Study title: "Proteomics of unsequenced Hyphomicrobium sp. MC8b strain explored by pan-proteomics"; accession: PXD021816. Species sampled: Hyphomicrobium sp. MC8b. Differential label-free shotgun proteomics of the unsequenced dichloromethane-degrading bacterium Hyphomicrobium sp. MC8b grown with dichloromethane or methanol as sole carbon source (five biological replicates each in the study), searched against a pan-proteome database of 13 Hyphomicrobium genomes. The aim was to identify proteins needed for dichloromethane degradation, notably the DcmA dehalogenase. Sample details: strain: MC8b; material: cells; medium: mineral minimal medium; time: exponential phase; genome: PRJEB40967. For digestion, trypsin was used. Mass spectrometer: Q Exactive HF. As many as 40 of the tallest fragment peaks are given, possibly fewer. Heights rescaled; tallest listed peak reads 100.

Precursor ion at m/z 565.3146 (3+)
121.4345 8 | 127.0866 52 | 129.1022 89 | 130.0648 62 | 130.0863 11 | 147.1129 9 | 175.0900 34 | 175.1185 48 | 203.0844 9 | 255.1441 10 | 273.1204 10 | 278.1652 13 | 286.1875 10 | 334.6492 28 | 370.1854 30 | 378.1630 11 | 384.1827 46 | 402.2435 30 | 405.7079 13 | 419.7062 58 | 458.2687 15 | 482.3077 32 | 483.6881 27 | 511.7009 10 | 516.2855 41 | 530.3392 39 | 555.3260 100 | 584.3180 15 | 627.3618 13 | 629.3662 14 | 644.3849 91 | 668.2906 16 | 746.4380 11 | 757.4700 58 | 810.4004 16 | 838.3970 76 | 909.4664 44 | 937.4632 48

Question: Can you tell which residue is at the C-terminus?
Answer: That is lysine (K).

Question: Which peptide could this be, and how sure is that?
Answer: AMGHRDVAVLNGGLRK [almost certain, 99%]

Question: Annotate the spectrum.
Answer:
m/z 644.3849: y6+
m/z 129.1022: y1-H2O+
m/z 838.3970: b8+
m/z 757.4700: y7+
m/z 419.7062: b8++
m/z 937.4632: b9+
m/z 384.1827: b7++
m/z 909.4664: a9+
m/z 530.3392: y5+
m/z 175.0900: a2+
m/z 334.6492: b6++
m/z 668.2906: b6+
m/z 810.4004: a8+
m/z 627.3618: y6-NH3+
m/z 130.0863: y1-NH3+
m/z 746.4380: y14++
m/z 286.1875: y2-NH3+
m/z 147.1129: y1+
m/z 203.0844: b2+

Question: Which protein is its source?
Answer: Sulfurtransferase (SAMN04488557_2105, A0A1I7NGG5, Hyphomicrobium facile), residues 130 to 145.

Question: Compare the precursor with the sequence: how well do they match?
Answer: From the calculated m/z, 565.3141, an error of +0.8 ppm follows.